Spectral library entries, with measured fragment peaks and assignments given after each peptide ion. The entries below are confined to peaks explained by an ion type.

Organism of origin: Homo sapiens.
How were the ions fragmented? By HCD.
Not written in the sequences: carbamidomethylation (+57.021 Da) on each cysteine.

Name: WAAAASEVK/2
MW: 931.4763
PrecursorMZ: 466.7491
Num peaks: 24
115.089 28 int. AA-28
129.104 114 y1-18
130.088 109 y1-17
143.083 43 int. AA
147.115 162 y1
159.093 899 imm. W
199.074 19 int. SE-18
214.122 34 int. AAA
217.085 26 int. SE
230.132 403 a2
246.185 301 y2
258.127 288 b2
270.111 36 int. ASE-18
288.121 21 int. ASE
329.164 133 b3
357.218 25 y3-18
359.159 25 int. AASE
375.227 23 y3
458.235 119 parent-17^2
462.261 108 y4
533.302 168 y5
604.336 329 y6
675.376 999 y7
746.413 888 y8
Confidence in the match: firm, 99%

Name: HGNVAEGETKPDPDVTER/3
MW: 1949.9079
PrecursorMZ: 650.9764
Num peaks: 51
110.072 223 imm. H
167.093 17 a2
175.119 64 y1
185.092 32 int. PD-28
195.088 163 b2
212.139 41 int. TK-18
213.087 86 int. PD
230.150 168 int. TK
271.140 19 int. GNV
291.119 52 b3-18
309.131 69 b3
341.182 17 int. KPD
358.683 66 y6^2
380.203 46 a4
405.211 26 y3
408.199 127 b4
464.722 131 y8^2
479.236 120 b5
503.241 86 b10-18^2
504.278 205 y4
528.768 69 y9^2
560.772 26 b11^2
579.294 63 y10^2
591.256 17 b6-17
608.279 154 b6
618.286 237 b12^2
644.972 104 parent-18^3
647.290 18 b7-18
665.297 79 b7
672.325 72 y12^2
716.357 999 y6
724.324 52 b14^2
736.846 30 y13^2
766.349 38 a8
772.364 84 y14^2
776.335 50 b8-18
777.323 20 b8-17
794.343 295 b8
821.898 53 y15^2
831.381 73 y7
867.398 28 a9
877.379 151 b9-18
878.922 103 y16^2
888.902 17 b17^2
895.390 306 b9
907.432 231 y17^2
928.437 976 y8
1023.485 92 b10
1056.529 39 y9
1157.579 23 y10
1343.645 18 y12
Confidence in the match: firm, 99%

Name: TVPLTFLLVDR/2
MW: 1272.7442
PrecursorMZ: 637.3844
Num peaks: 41
120.082 63 imm. F
158.094 15 y1-17
173.130 557 a2
175.120 245 y1
183.115 12 b2-18
183.150 600 int. PL-28
201.125 117 b2
211.146 327 int. PL
215.141 30 int. LT
221.130 40 int. TF-28
227.177 13 int. LL
233.166 14 int. FL-28
249.125 49 int. TF
261.161 20 int. FL
273.121 27 y2-17
290.148 42 y2
294.183 83 int. PLT-18
312.194 166 int. PLT
344.199 19 int. LTF-18
362.210 42 int. LTF
372.191 21 y3-17
389.217 132 y3
423.250 21 y7-18^2
459.263 58 int. PLTF
475.296 24 int. LTFL
479.792 30 y8-18^2
485.276 17 y4-17
502.302 290 y4
528.320 216 y9-18^2
537.325 187 y9^2
572.348 57 int. PLTFL
615.387 283 y5
685.431 27 int. PLTFLL
762.456 374 y6
845.491 20 y7-18
863.504 999 y7
958.585 31 y8-18
976.589 264 y8
1055.624 20 y9-18
1056.622 22 y9-17
1073.643 649 y9
Confidence in the match: firm, 99%

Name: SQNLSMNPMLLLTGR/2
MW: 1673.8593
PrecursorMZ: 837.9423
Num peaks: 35
173.129 127 int. LS-28
175.120 123 y1
199.073 128 b2-17
200.140 172 int. NL-28
201.124 138 int. LS
216.099 946 b2
228.135 156 int. NL
232.142 252 y2
254.151 450 int. LTG-18
272.161 284 int. LTG
297.157 80 int. NLS-18
313.115 125 b3-17
315.169 74 int. NLS
330.142 581 b3
333.190 248 y3
356.197 50 int. QNL
415.232 144 a4
426.201 45 b4-17
443.228 191 b4
446.274 313 y4
455.269 116 int. PMLL
512.249 47 b5-18
513.233 62 b5-17
530.258 54 b5
559.360 248 y5
643.288 64 b6-18
672.442 100 y6
758.315 56 b7-17
803.480 56 y7
900.538 999 y8
1014.581 523 y9
1145.623 332 y10
1232.654 697 y11
1345.738 104 y12
1459.791 143 y13
Confidence in the match: firm, 99%

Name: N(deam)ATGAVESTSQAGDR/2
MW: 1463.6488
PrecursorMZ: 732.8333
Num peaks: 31
101.071 75 imm. Q
102.055 77 imm. E
129.066 46 int. GA
159.076 326 a2
173.092 56 int. AT
175.119 267 y1
187.071 308 b2
212.103 53 int. ATG-18
217.081 48 int. ES
229.119 77 int. VE
230.113 278 int. ATG
244.092 48 int. AGD
270.108 62 b3-18
288.118 78 b3
327.130 317 b4-18
345.139 198 b4
347.166 76 y3
398.164 146 b5-18
416.176 426 b5
418.204 140 y4
497.233 67 b6-18
515.244 52 b6
546.258 50 y5
633.291 167 y6
821.374 547 y8
932.398 73 y9-18
950.416 999 y9
1049.484 582 y10
1120.511 143 y11
1177.527 121 y12
1178.531 124 y12 iso1
Confidence in the match: firm, 99%

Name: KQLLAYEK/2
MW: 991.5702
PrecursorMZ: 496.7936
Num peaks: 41
129.103 999 y1-18
130.087 226 y1-17
136.076 188 imm. Y
147.114 287 y1
199.181 25 int. LL-28
207.114 63 int. AY-28
214.156 30 int. QL-28
227.176 66 int. LL
235.109 70 int. AY
239.152 130 b2-18
240.135 286 b2-17
242.151 59 int. QL
257.163 59 b2
258.146 254 y2-18
265.120 26 int. YE-28
276.157 183 y2
293.114 121 int. YE
298.214 103 int. LLA
352.236 54 b3-18
353.220 101 b3-17
355.236 83 int. QLL
364.153 31 int. AYE
370.246 25 b3
423.741 29 b7^2
426.272 51 int. QLLA
439.221 271 y3
461.276 24 int. LLAY
466.306 25 b4-17
477.235 93 int. LAYE
488.282 114 parent-17^2
510.257 352 y4
537.343 69 b5-17
554.370 100 b5
623.344 226 y5
717.433 77 b6
718.417 26 y6-18
736.428 532 y6
828.459 22 b7-18
829.448 22 b7-17
847.462 382 y7-17
864.487 222 y7
Confidence in the match: firm, 99%